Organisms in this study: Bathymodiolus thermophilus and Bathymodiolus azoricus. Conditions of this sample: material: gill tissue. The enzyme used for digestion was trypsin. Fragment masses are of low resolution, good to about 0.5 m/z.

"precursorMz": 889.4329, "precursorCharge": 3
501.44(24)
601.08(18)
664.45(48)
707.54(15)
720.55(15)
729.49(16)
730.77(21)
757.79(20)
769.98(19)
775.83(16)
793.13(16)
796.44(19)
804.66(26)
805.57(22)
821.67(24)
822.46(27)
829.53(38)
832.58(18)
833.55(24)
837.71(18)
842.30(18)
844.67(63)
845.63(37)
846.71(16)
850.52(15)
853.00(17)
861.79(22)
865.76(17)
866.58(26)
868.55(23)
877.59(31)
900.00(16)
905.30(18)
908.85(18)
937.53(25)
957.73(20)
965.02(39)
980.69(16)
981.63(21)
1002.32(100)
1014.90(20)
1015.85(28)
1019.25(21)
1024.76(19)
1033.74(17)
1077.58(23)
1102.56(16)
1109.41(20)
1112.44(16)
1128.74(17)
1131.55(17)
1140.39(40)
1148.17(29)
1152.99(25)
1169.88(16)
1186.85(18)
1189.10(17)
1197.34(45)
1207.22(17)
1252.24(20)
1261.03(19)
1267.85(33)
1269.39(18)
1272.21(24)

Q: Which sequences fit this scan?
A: AGDLSGYSVSSAGDVNGDGLDDLIIGAK, 99%

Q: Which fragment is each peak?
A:
1002.32  y21++
844.67  y8
664.45  b7
1140.39  b24++
845.63  y8 isotope
1267.85  b14
937.53  b10
501.44  y5 or b6
1077.58  b12-H2O
957.73  y9
1014.90  y10
1261.03  b27++ or y26-H2O++
1024.76  b11
832.58  b9-H2O
1186.85  y12
865.76  y18++
729.49  y7
1112.44  y23++
850.52  b9

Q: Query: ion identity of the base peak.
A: Peak at m/z 1002.32, assigned y21++: the last 21 residues (SVSSAGDVNGDGLDDLIIGAK), charge 2+.

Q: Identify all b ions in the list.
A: b7, b9, b10, b11, b14 and b24.

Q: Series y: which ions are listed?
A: y7, y8, y9, y10, y12, y18, y21 and y23.

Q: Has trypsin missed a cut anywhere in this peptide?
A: No, none.